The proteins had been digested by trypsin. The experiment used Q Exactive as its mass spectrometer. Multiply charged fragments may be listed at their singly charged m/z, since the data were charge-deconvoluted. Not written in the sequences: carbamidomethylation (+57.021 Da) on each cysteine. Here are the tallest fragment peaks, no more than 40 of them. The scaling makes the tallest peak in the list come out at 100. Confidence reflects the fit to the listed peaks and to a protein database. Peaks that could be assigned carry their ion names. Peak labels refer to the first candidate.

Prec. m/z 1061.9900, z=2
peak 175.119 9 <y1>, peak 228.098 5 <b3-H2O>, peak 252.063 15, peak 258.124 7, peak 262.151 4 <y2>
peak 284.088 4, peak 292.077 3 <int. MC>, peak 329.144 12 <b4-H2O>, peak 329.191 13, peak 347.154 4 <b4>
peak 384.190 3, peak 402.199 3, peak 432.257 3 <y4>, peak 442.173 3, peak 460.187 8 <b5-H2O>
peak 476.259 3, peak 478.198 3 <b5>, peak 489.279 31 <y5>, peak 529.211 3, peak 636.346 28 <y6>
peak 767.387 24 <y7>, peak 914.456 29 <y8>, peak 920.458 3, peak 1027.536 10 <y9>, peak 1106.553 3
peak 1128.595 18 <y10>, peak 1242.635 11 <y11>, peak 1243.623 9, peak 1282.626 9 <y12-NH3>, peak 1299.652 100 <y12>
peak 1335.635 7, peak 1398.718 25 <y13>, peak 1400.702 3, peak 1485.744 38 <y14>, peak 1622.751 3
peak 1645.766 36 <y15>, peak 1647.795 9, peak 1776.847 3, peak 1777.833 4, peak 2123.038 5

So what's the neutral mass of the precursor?
Take the m/z, subtract 1.00728, multiply what remains by 2, and you get 2121.965 Da.

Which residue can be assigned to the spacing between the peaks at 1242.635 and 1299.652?
The match is glycine (G): gap 57.017, residue mass 57.021.

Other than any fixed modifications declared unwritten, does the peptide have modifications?
The answer is no.

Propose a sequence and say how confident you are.
1) SSATMCSVGNTLFMFGGLSR: secure

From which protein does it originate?
SH3 domain-containing protein (NEMVEDRAFT_v1g246594, A7SPL1), residues 92 to 111.

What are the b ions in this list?
b4 and b5.

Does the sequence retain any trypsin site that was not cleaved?
No.